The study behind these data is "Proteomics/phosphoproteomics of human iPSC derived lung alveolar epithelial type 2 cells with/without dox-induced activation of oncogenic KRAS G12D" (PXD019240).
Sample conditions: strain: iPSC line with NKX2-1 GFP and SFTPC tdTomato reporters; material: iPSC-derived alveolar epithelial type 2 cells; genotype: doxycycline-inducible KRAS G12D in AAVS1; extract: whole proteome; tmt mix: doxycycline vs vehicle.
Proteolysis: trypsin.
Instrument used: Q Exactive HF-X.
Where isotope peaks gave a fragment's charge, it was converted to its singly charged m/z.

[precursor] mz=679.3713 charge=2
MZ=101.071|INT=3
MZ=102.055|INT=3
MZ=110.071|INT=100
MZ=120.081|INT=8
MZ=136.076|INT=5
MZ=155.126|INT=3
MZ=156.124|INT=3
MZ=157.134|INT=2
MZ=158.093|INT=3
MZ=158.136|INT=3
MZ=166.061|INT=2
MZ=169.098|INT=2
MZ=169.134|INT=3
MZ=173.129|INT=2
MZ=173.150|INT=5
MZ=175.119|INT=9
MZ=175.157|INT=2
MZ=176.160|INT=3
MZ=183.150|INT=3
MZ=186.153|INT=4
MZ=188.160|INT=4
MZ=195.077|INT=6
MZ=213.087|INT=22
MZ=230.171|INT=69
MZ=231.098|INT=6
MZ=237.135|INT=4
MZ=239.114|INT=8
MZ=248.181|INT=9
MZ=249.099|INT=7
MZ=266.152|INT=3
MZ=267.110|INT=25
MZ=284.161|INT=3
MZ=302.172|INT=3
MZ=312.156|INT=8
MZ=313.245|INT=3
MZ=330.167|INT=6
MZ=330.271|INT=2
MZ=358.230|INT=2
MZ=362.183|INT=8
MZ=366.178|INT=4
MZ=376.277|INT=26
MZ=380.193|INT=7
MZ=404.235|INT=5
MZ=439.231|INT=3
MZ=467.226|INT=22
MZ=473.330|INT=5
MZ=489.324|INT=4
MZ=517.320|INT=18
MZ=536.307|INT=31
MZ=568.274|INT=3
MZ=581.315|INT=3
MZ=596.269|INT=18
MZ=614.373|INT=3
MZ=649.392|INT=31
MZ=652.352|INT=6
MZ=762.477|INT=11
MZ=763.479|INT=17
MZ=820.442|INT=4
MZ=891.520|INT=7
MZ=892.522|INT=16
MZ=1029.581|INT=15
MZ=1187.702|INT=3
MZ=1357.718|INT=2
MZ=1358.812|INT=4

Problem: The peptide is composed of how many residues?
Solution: 9 amino acid residues.

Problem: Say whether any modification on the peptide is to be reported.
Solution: Yes, list acetylation on the N-terminus, carbamidomethylation on C8 and a TMT 6/10/11-plex tag on K9.

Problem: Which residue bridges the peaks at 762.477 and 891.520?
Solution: The peaks are 129.043 apart, matching glutamate (E) with residue mass 129.043.

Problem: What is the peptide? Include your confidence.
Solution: (ac)-STVHEILC(cam)K(tmt)
Estimated confidence: 0.99

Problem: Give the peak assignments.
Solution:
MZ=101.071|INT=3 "?"
MZ=102.055|INT=3 "a1"
MZ=110.071|INT=100 "imm H"
MZ=120.081|INT=8 "?"
MZ=136.076|INT=5 "?"
MZ=155.126|INT=3 "?"
MZ=156.124|INT=3 "?"
MZ=157.134|INT=2 "?"
MZ=158.093|INT=3 "?"
MZ=158.136|INT=3 "?"
MZ=166.061|INT=2 "?"
MZ=169.098|INT=2 "?"
MZ=169.134|INT=3 "?"
MZ=173.129|INT=2 "?"
MZ=173.150|INT=5 "?"
MZ=175.119|INT=9 "?"
MZ=175.157|INT=2 "?"
MZ=176.160|INT=3 "?"
MZ=183.150|INT=3 "?"
MZ=186.153|INT=4 "?"
MZ=188.160|INT=4 "?"
MZ=195.077|INT=6 "?"
MZ=213.087|INT=22 "b2-H2O"
MZ=230.171|INT=69 "intact tag"
MZ=231.098|INT=6 "b2"
MZ=237.135|INT=4 "int(VH)"
MZ=239.114|INT=8 "int(HE-CO)"
MZ=248.181|INT=9 "?"
MZ=249.099|INT=7 "int(HE-H2O)"
MZ=266.152|INT=3 "?"
MZ=267.110|INT=25 "int(HE)"
MZ=284.161|INT=3 "?"
MZ=302.172|INT=3 "a3"
MZ=312.156|INT=8 "b3-H2O"
MZ=313.245|INT=3 "?"
MZ=330.167|INT=6 "b3"
MZ=330.271|INT=2 "?"
MZ=358.230|INT=2 "?"
MZ=362.183|INT=8 "int(HEI-H2O)"
MZ=366.178|INT=4 "int(VHE)"
MZ=376.277|INT=26 "y1"
MZ=380.193|INT=7 "int(HEI)"
MZ=404.235|INT=5 "?"
MZ=439.231|INT=3 "a4"
MZ=467.226|INT=22 "b4"
MZ=473.330|INT=5 "?"
MZ=489.324|INT=4 "?"
MZ=517.320|INT=18 "?"
MZ=536.307|INT=31 "y2"
MZ=568.274|INT=3 "a5"
MZ=581.315|INT=3 "?"
MZ=596.269|INT=18 "b5"
MZ=614.373|INT=3 "?"
MZ=649.392|INT=31 "y3"
MZ=652.352|INT=6 "?"
MZ=762.477|INT=11 "y4"
MZ=763.479|INT=17 "?"
MZ=820.442|INT=4 "?"
MZ=891.520|INT=7 "y5"
MZ=892.522|INT=16 "?"
MZ=1029.581|INT=15 "?"
MZ=1187.702|INT=3 "?"
MZ=1357.718|INT=2 "?"
MZ=1358.812|INT=4 "?"

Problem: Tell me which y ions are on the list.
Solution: y1, y2, y3, y4 and y5.

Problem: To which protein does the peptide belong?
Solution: Annexin A2 (ANXA2, P07355), residues 2 to 10; the same sequence is also encoded elsewhere (other genes: 1).

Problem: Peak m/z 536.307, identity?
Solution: m/z 536.307 is assigned as y2, that is, the last 2 residues (CK), charge 1+.